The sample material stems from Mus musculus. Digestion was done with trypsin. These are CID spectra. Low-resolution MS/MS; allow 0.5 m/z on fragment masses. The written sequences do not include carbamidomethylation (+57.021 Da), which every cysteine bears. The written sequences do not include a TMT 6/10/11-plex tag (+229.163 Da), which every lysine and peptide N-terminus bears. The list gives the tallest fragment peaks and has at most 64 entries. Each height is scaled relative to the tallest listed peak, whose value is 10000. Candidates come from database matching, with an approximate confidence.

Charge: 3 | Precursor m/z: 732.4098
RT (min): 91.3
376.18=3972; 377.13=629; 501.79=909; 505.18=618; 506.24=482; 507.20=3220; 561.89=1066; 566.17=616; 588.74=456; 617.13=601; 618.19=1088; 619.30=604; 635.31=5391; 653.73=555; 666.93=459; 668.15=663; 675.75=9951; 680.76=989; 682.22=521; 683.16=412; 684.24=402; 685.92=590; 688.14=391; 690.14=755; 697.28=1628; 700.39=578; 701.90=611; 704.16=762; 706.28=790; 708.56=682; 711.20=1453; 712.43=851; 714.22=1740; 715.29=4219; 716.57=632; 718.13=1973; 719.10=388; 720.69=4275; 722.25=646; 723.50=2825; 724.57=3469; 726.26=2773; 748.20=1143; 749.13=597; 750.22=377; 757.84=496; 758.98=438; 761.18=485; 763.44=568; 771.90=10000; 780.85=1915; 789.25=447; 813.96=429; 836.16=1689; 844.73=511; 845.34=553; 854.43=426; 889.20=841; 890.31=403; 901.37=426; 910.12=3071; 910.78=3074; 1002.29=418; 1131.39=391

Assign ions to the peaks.
y1 376.18
y1 isotope 377.13
b7²⁺ 501.79
y2 507.20
y3-NH3 618.19
y3 635.31
y9²⁺ 653.73
b10²⁺ 680.76
b11-H2O²⁺ 715.29
y10²⁺ 718.13
b11²⁺ 724.57
parent-H2O³⁺ 726.26
b12-H2O²⁺ 771.90
b12²⁺ 780.85
b14²⁺ 910.78

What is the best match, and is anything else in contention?
IFTVAQLEDNSIQMK, 0.99

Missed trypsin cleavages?
None were missed.